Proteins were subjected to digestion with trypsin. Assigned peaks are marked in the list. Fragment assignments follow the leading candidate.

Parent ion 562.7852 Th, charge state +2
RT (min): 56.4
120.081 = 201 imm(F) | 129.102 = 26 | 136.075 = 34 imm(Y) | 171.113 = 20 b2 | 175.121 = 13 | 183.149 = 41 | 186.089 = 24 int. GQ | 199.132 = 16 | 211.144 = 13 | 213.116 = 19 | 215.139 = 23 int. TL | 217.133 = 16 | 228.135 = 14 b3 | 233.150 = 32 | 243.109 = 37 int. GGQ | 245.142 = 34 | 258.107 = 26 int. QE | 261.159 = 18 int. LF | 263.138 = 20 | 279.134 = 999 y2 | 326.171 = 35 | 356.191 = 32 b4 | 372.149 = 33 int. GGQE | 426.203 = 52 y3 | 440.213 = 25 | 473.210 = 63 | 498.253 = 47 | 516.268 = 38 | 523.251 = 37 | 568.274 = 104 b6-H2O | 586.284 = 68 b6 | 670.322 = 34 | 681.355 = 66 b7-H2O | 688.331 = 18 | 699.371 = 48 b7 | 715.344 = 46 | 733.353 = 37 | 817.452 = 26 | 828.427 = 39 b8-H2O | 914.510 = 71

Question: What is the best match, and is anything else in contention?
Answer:
- IGGQETLFPY	almost certain, 99%

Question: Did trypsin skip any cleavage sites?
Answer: Missed cleavages: none.